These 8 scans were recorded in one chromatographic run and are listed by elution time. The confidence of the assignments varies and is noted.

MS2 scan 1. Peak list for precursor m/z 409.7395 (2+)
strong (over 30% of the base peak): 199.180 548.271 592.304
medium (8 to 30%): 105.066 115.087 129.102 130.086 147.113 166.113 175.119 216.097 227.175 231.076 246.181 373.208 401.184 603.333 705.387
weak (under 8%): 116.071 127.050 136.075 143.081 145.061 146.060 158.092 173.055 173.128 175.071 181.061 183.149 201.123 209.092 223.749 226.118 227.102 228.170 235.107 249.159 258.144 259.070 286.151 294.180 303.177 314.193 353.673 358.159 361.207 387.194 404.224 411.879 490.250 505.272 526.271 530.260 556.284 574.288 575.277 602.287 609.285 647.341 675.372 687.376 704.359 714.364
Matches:
- LLSTTQR (prob. 98%)
PTMs: none | Theoretical neutral mass: 817.4658 Da | Precursor error: -1.6 ppm | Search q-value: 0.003 | Measured neutral mass: 817.464 Da
Annotation: y1 175.12; y2 303.18; y3 404.22; y4 505.27; y5 592.30; y6 705.39; b2 227.18; y1-17 158.09; y2-17 286.15; y3-17 387.19; y5-18 574.29; y5-17 575.28; y6-18 687.38; a2 199.18; int LS-28 173.13; int LS 201.12

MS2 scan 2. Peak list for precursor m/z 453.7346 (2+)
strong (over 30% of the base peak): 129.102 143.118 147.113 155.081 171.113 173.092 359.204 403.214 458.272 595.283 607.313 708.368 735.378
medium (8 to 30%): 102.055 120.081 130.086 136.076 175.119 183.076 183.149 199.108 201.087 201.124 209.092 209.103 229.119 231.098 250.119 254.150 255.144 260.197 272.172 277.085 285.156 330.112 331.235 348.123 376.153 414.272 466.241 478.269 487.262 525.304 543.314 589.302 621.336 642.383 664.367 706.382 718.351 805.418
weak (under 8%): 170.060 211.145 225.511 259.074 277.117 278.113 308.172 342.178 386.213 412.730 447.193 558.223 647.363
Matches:
- EAVEM(ox)ALK (prob. 90%)
PTMs: oxidation on M5 | Theoretical neutral mass: 905.4528 Da | Precursor error: +2.0 ppm | Measured neutral mass: 905.455 Da
Annotation: y1 147.11; y2 260.20; y3 331.24; y4 478.27; y5 607.31; y6 706.38; b2 201.09; y1-18 129.10; y1-17 130.09; y4-64 414.27; y5-64 543.31; y5-18 589.30; y6-64 642.38; b2-18 183.08; b5-18 558.22; a1 102.06; a2 173.09; int EM(ox)A-18 330.11; int EM(ox)A 348.12; int VEM(ox) 376.15; int AVEM(ox) 447.19

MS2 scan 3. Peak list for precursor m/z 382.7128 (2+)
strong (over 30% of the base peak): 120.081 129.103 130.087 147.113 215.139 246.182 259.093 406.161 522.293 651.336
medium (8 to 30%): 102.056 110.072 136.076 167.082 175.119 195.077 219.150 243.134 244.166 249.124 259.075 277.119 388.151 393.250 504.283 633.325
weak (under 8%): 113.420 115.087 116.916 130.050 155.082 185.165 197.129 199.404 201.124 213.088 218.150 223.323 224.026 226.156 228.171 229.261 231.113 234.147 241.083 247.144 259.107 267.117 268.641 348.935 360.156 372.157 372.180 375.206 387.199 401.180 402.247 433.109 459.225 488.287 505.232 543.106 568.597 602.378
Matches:
- ITTQSSK (prob. 35%)
- LSDKSSK (prob. 5%)
The fragments do not clearly separate these candidates.
Measured neutral mass: 763.411 Da
Annotation for the first candidate: y1 147.11; y2 234.15; y6 651.34; b2 215.14; y1-18 129.10; y1-17 130.09; y6-18 633.33; b2-18 197.13

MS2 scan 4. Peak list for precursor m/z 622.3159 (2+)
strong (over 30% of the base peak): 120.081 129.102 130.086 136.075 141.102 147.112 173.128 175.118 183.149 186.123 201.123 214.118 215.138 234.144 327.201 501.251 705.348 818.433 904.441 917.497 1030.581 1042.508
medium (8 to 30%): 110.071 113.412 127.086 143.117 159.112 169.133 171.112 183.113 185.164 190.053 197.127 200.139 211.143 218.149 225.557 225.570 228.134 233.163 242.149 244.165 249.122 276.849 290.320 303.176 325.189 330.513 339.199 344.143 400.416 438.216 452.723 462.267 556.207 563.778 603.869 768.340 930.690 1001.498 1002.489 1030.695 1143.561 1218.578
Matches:
- KAYVSC(cam)SITSK (prob. 45%)
- ELPPMDDVLSK (prob. 25%)
The fragments do not clearly separate these candidates.
Measured neutral mass: 1242.617 Da
Annotation for the first candidate: y1 147.11; y2 234.14; b2 200.14; b4 462.27; y1-18 129.10; y1-17 130.09; b2-17 183.11; imm. Y 136.08

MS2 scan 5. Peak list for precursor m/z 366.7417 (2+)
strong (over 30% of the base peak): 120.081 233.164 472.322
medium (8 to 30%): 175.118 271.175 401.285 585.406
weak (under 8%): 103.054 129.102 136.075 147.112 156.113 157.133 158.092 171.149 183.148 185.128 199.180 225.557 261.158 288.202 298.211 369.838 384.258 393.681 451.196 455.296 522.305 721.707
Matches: unknown
Measured neutral mass: 731.469 Da

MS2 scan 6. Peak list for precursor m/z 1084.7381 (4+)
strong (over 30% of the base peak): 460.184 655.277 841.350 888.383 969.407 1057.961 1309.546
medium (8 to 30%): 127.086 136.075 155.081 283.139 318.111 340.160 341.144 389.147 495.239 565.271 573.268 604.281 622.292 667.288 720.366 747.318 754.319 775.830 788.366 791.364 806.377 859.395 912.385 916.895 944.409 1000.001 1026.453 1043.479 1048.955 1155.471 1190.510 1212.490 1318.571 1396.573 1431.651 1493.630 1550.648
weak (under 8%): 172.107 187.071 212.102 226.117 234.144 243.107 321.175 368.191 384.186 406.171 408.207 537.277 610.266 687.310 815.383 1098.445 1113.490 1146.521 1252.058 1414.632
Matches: not identified
Measured neutral mass: 4334.923 Da

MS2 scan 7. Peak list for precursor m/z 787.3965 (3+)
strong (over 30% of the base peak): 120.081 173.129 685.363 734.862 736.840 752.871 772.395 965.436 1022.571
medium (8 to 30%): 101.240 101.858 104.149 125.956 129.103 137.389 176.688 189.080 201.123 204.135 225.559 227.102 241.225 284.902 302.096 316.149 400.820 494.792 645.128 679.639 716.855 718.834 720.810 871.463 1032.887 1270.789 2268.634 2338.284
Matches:
- SIFEKDFKEPHANWTQTPGK (prob. 40%)
Measured neutral mass: 2359.168 Da
Annotation: y2 204.14; b2 201.12; b13(2+) 772.40; y1-18 129.10; a2 173.13; imm. F 120.08

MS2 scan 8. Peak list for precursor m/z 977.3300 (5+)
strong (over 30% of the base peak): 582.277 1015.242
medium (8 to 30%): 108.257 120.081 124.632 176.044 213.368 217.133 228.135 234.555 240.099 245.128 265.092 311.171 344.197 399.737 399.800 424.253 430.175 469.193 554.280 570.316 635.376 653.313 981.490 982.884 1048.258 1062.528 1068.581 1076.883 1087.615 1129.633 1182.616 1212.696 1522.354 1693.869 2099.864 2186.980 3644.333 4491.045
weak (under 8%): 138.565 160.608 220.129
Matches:
- EEVTLPRTLTNVGPLESVYRVAVEPPLGTQVTVTPETLVFNSTTK (prob. 25%)
- K(ac)TLFVLFLLLLC(cam)VFAINANQEEENLPQSHHNLLHKVQQWR (prob. 15%)
Measured neutral mass: 4881.614 Da
Annotation for the first candidate: b5-18 554.28; imm. F 120.08

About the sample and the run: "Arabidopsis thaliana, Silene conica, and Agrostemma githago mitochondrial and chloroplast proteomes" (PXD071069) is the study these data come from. Experimental condition: organism: Arabidopsis thaliana; strain: Col-0; material: purified chloroplasts from rosette leaves; time: about 9 weeks after sowing; medium: potting mix, short day (10 h light); extract: PreOmics iST lysis, S-trap tryptic digest. Peptides were generated by digestion with trypsin. Instrument and fragmentation method: Q Exactive HF, HCD.